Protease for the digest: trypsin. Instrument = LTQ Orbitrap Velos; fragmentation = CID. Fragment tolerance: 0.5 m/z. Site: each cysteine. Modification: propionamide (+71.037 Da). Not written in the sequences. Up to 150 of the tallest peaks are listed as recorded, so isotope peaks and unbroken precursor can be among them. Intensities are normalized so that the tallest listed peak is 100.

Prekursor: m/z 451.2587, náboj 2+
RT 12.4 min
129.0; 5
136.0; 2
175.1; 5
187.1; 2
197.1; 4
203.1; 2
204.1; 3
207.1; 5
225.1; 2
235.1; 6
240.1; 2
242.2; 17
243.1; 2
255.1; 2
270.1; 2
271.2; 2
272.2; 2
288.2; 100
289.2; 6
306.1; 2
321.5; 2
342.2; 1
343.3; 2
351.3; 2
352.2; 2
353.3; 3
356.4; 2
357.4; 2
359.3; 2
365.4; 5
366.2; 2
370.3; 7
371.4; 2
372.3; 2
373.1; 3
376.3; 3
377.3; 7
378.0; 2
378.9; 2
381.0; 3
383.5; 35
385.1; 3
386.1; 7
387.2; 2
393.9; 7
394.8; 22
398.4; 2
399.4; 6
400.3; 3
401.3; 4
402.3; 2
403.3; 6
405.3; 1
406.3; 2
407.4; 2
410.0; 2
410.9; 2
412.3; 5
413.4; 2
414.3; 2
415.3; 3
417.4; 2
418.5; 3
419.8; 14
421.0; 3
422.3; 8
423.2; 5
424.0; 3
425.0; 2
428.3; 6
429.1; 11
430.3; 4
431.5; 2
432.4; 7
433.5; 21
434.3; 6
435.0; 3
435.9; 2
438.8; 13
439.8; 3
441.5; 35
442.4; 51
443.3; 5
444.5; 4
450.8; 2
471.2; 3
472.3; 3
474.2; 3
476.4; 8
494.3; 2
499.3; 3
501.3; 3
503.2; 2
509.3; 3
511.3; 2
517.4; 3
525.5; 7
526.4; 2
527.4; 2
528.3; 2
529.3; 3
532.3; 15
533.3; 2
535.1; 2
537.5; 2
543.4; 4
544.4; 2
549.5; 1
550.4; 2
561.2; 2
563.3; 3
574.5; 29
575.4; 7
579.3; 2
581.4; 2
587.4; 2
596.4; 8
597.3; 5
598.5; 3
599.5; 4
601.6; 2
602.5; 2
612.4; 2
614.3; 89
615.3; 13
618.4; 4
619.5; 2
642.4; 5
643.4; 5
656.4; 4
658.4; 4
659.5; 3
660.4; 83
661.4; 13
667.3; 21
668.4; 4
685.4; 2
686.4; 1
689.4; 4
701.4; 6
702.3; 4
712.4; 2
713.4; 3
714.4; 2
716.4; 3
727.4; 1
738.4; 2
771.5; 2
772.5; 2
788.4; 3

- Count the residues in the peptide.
  Residue count: 7.

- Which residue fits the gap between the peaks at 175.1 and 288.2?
  It works out to 113.1, which fits leucine or isoleucine (L/I) (residue mass 113.1).

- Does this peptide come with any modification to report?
  Negative.

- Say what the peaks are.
  * 175.1 = y1
* 288.2 = y2
* 532.3 = y4
* 660.4 = y5
* 788.4 = y6
* 394.8 = y6²⁺
* 242.2 = b2
* 370.3 = b3
* 499.3 = b4
* 614.3 = b5
* 643.4 = y5-NH3
* 352.2 = b3-H2O
* 353.3 = b3-NH3
* 596.4 = b5-H2O
* 442.4 = parent-H2O²⁺
* 371.4 = b3 13C
* 533.3 = y4 13C
* 615.3 = b5 13C
* 661.4 = y5 13C

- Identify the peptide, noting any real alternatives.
  1. LKQEDLR: 98%